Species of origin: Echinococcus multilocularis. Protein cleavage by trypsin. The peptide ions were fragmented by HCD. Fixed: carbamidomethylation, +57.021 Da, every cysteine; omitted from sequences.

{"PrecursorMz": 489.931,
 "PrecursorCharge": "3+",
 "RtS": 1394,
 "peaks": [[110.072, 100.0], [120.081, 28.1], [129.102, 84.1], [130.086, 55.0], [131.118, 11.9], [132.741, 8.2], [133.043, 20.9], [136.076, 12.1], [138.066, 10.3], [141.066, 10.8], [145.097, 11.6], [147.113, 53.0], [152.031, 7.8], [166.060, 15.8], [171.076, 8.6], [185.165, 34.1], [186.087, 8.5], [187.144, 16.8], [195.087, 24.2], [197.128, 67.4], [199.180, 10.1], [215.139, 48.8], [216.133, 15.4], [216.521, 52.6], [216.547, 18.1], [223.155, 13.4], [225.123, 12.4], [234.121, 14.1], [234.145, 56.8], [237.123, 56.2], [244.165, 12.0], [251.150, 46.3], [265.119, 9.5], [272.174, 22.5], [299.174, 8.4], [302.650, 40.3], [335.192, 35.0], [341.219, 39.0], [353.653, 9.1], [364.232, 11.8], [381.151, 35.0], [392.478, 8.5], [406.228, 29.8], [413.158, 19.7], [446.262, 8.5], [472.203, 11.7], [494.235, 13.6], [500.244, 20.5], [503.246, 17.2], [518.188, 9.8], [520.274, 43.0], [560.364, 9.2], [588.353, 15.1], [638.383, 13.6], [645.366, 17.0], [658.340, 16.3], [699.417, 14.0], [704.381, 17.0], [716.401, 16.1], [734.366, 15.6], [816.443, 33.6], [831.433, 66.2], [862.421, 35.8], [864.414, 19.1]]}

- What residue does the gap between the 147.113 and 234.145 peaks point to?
  gap=87.032; residue=serine (S); residue mass=87.032

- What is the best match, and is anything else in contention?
  1. ELILHGADVNATSK 0.99

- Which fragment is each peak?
  110.072 -> imm. H, 129.102 -> y1-H2O, 130.086 -> y1-NH3, 147.113 -> y1, 186.087 -> int NA, 195.087 -> int HG, 215.139 -> a2, 216.133 -> y2-H2O, 223.155 -> int LH-CO, 225.123 -> b2-H2O, 234.145 -> y2, 251.150 -> int LH, 335.192 -> y3, 364.232 -> int ILH, 381.151 -> int HGAD, 406.228 -> y4, 500.244 -> y10++, 503.246 -> y5-NH3, 520.274 -> y5, 588.353 -> b5-H2O, 645.366 -> b6-H2O, 716.401 -> b7-H2O, 734.366 -> y7, 831.433 -> b8-H2O, 862.421 -> y9